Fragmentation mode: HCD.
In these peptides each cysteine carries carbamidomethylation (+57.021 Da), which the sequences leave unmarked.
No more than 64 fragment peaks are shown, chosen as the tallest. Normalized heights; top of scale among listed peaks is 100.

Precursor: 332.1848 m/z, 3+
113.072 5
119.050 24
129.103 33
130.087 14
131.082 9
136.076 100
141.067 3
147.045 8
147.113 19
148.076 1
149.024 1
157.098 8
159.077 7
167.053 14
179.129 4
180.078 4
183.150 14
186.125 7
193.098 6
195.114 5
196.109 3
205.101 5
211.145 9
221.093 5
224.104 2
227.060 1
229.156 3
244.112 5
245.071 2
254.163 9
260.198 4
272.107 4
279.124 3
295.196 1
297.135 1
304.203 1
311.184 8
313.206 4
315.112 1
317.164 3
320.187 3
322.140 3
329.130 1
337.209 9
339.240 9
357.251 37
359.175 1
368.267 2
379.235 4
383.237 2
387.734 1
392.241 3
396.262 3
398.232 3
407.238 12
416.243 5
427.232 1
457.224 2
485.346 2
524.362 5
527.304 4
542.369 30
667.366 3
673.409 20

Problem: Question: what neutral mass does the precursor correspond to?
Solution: 993.533 Da [(m/z − 1.00728) × 3].

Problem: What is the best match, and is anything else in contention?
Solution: YGTMGKPIK
Probability: 99%

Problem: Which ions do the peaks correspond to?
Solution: 129.103 y1-H2O, 130.087 y1-NH3, 131.082 GT-CO internal, 136.076 imm(Y), 141.067 GT-H2O internal, 147.113 y1, 159.077 GT internal, 179.129 y3²⁺, 183.150 PI-CO internal, 186.125 GK internal, 193.098 a2, 211.145 PI internal, 221.093 b2, 260.198 y2, 317.164 MGK internal, 322.140 b3, 337.209 y6²⁺, 339.240 y3-H2O, 357.251 y3, 359.175 b7-H2O²⁺, 387.734 y7²⁺, 396.262 GKPI internal, 407.238 y8-H2O²⁺, 416.243 y8²⁺, 485.346 y4, 542.369 y5, 673.409 y6

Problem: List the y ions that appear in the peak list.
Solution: y1, y2, y3, y4, y5, y6, y7 and y8.

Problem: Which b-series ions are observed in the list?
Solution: b2 and b3.

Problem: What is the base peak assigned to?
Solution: m/z 136.076 represents imm(Y), namely the immonium ion of tyrosine.

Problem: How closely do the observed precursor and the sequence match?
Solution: Theory gives m/z 332.1845; the error is then +0.8 ppm.